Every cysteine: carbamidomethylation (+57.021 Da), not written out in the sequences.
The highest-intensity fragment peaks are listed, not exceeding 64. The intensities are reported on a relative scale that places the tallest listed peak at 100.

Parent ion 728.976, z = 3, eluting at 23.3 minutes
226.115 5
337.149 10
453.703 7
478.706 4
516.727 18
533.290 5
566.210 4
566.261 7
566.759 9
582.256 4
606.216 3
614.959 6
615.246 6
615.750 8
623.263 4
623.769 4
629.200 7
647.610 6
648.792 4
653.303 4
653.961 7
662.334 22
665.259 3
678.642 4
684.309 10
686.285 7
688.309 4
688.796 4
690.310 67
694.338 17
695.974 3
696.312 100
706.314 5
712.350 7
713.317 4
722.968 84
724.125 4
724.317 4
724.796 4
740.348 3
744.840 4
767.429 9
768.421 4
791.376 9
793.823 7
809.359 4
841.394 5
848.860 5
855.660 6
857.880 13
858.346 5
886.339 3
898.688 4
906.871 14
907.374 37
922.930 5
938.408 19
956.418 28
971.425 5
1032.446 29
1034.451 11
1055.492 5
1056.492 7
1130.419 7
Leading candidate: EDKPEIEDVGS(+79.97)DEEEEKK
Probability correct: 99%
Close rivals: none in contention
Mods: phosphorylation on S11 | Molecular formula: C86H138N21O43P | Calculated mass: 2183.8995 Da | Share of listed intensity explained: 62% | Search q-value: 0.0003 | Protein match: Heat shock protein HSP 90-alpha (HSP90AA1, P07900) | Location: 253-270 | Protein's organism: Homo sapiens | Observed mass: 2183.906 Da | Cleavage: one end was not made by the enzyme | Residues the ladder does not order: E1-D2, G10-S11, E15-K18
Fragment annotation:
453.703: y7++
478.706: b8++
516.727: y9-H3PO4++
533.290: y4
566.261: y10-H3PO4++
566.759: y10-H3PO4++ 13C
615.246: y10++
615.750: y10++ 13C
623.769: y11-H3PO4++
647.610: y16+++
662.334: y5
694.338: b6-H2O
696.312: prec-H3PO4+++
712.350: b6
722.968: prec-H2O+++
744.840: y13-H3PO4++
791.376: y6
793.823: y13++
809.359: y14-H3PO4++
841.394: b7
857.880: y15-H3PO4++
858.346: y14++
906.871: y15++
938.408: b8-H2O
956.418: b8
1032.446: y9-H3PO4
1055.492: b9
1130.419: y9

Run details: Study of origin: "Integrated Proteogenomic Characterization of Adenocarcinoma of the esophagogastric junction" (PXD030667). In terms of species, the sample is from Homo sapiens. Proteins were subjected to digestion with trypsin. Spectra were acquired on autoflex.